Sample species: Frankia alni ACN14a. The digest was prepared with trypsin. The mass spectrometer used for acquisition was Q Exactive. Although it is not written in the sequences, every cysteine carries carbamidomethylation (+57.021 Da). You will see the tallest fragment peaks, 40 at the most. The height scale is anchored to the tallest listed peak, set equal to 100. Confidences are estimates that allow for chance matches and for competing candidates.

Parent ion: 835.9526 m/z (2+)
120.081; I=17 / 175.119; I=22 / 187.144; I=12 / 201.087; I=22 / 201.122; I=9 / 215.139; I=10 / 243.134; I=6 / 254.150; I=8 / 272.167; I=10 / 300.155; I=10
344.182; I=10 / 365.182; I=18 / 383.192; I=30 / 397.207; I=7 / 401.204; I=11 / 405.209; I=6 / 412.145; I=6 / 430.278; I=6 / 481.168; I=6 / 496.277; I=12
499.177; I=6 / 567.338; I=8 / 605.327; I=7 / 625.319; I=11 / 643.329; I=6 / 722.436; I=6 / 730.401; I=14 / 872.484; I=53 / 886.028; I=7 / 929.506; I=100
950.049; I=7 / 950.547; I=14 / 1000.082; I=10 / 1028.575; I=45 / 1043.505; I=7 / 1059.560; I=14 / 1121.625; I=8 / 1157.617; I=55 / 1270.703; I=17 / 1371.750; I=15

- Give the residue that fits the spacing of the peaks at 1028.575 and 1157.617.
  The spacing comes out at 129.042. That corresponds to glutamate (E), residue mass 129.043.

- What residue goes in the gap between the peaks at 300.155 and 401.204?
  Subtraction gives 101.049, which matches the residue mass of threonine (T) (101.048).

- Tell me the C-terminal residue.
  R, arginine.

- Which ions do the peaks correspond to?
  175.12 = y(1), 405.21 = y(3), 605.33 = y(5), 872.48 = y(8), 929.51 = y(9), 1028.58 = y(10), 1157.62 = y(11), 1270.70 = y(12), 1371.75 = y(13), 201.09 = b(2), 300.16 = b(3), 401.20 = b(4), 643.33 = b(6), 383.19 = b(4)-H2O, 496.28 = b(5)-H2O, 625.32 = b(6)-H2O, 187.14 = int TI-CO, 201.12 = int VT, 215.14 = int TI, 243.13 = int IE, 254.15 = int VGP, 344.18 = int TIE

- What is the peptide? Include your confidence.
    EAVTIEVGPGLTVTER, 0.99

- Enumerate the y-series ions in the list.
  y1, y3, y5, y8, y9, y10, y11, y12 and y13.

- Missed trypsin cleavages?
  Missed cleavages: none.

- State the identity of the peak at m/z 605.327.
  It is y(5) at m/z 605.327: the last 5 residues (TVTER), charge 1+.

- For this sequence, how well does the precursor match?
  The m/z should be 835.9516 in theory, so the error is +1.2 ppm.